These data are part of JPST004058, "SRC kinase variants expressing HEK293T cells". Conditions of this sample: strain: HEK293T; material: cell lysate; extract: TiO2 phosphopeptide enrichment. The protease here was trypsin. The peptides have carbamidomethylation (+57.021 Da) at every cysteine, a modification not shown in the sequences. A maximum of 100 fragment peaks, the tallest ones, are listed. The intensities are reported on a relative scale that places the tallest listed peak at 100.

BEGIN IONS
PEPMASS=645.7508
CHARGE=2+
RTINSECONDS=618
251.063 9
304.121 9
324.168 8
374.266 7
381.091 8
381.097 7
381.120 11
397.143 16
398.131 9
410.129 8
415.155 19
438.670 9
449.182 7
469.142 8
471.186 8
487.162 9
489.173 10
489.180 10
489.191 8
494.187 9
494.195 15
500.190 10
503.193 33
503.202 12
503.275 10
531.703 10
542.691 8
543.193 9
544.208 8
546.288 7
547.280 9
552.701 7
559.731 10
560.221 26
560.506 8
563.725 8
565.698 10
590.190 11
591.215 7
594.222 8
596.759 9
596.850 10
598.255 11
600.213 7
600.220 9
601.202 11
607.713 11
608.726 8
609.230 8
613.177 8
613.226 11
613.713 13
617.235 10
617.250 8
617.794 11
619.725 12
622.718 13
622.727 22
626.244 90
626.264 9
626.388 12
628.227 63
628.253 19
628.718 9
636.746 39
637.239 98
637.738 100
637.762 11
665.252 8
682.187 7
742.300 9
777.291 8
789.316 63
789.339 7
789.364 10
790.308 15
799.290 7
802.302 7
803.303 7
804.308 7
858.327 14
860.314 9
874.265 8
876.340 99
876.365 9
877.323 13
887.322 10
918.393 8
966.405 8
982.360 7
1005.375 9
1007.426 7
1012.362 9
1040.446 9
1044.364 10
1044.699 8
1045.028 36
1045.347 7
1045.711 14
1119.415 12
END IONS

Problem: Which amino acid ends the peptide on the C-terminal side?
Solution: Arginine (R)

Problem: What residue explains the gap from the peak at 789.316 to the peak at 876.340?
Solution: The two peaks differ by 87.024; this matches serine (S), residue mass 87.032.

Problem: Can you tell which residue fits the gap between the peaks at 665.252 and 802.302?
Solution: They sit 137.050 apart, and that matches histidine (H) (residue mass 137.059).

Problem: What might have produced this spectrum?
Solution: GNNESYHY[+79.9663]AR
ID confidence: firm

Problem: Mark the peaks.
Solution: 489.191 is y3 +Y[+79.9663]AR, 626.244 is y4 +H, 789.316 is y5 +Y, 876.340 is y6 +S, 438.670 is y6^2, 1005.375 is y7 +E, 503.193 is y7^2, 1119.415 is y8 +N, 560.221 is y8^2, 617.235 is y9^2 +N, 415.155 is b4, 665.252 is b6 +SY, 802.302 is b7 +H, 1045.347 is b8 +Y[+79.9663], 609.230 is y4-NH3, 858.327 is y6-H2O, 494.187 is y7-H2O^2, 608.726 is y9-NH3^2, 397.143 is b4-H2O, 398.131 is b4-NH3, 596.759 is prec-H3PO4^2, 636.746 is prec-H2O^2, 637.239 is prec-NH3^2, 381.097 is internal HY[+79.9663], 637.738 is prec-NH3^2 M+1, 803.303 is b7 M+1

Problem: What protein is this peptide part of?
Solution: 1,4-alpha-glucan-branching enzyme (GBE1, Q04446), residues 555 to 564.